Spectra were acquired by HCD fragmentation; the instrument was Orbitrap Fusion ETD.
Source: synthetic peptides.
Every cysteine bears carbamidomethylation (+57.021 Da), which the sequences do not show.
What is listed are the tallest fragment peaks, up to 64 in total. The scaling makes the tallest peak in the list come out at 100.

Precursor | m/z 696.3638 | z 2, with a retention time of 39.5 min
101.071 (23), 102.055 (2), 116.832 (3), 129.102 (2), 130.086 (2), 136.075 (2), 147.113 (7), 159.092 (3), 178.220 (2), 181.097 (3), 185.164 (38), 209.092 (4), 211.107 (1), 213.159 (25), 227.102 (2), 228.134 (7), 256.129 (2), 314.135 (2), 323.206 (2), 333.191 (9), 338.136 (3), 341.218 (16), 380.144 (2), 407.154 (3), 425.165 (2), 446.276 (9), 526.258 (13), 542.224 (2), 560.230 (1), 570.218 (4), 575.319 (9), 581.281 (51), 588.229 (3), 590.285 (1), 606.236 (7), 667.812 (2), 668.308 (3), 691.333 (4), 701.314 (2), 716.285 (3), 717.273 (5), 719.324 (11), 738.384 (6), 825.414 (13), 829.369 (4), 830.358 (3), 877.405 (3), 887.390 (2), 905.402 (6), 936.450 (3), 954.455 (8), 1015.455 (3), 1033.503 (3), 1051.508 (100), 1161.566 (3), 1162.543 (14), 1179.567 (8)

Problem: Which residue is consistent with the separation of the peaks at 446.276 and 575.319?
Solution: Spacing 129.043 -> glutamate (E), residue mass 129.043.

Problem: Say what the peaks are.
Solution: y1 147.113, y2 333.191, y3 446.276, y4 575.319, y5 738.384, y6 825.414, y7 954.455, y8 1051.508, y8++ 526.258, y9 1179.567, y9++ 590.285, b2 213.159, b3 341.218, y1-H2O 129.102, y1-NH3 130.086, y7-H2O 936.450, y8-H2O 1033.503, y9-H2O 1161.566, y9-NH3 1162.543, y9-H2O++ 581.281, b3-H2O 323.206, a2 185.164, internal PE-H2O 209.092, internal PE 227.102, internal VQ 228.134, internal PES 314.135, internal ESY 380.144, internal PESYE 606.236, internal PESYEL 719.324, imm. Q 101.071, imm. E 102.055, imm. Y 136.075, imm. W 159.092

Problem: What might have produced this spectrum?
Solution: IVQPESYELWK
Confidence in the match: secure, 99%

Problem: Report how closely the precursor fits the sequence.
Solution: The mass error is -0.2 ppm, as the calculated m/z is 696.3639.

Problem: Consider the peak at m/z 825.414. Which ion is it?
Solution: m/z 825.414 = y6; the last 6 residues (SYELWK), charge 1+.

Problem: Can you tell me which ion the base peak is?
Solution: The ion y8 gives the peak at m/z 1051.508; it corresponds to the last 8 residues (PESYELWK), charge 1+.

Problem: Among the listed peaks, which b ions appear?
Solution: b2 and b3.